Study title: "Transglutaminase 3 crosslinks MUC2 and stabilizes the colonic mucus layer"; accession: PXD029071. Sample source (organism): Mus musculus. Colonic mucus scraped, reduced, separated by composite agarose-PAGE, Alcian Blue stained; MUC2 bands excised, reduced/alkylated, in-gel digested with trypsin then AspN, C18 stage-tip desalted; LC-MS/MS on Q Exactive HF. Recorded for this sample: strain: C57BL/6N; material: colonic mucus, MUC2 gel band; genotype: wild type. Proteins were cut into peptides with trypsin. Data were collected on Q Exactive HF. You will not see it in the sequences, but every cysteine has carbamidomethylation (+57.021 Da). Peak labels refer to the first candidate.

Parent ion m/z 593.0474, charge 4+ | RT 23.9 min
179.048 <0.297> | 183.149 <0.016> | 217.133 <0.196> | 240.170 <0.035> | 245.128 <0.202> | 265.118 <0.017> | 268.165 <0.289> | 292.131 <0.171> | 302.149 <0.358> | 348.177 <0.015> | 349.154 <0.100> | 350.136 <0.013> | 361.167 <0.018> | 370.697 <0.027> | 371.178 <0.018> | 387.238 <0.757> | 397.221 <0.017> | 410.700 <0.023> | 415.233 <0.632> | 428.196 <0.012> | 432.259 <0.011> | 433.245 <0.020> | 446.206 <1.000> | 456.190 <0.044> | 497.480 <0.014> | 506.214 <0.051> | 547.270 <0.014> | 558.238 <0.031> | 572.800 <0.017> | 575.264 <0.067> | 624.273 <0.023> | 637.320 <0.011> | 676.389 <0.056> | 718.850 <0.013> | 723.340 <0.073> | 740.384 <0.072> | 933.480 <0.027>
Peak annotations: 740.384 [y6] | 370.697 [y6²⁺] | 572.800 [y10²⁺] | 637.320 [y11²⁺ +E] | 718.850 [y12²⁺ +Y] | 624.273 [b6] | 723.340 [b7 +V] | 410.700 [b8²⁺ +P] | 933.480 [b9 +I] | 245.128 [y4-NH3²⁺] | 676.389 [y6-CH4SO]
Best match: DGVTHNVPIYEGYALPHAIM(+15.99)R
Reliability: 90%
Competing matches: none
Calculated mass: 2368.1634 Da; Mass error: -1.2 ppm; Bond coverage: 7 of 20; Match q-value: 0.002; Measured neutral mass: 2368.160 Da; Residues the ladder does not order: D1-N6, G12-L15, P16-R21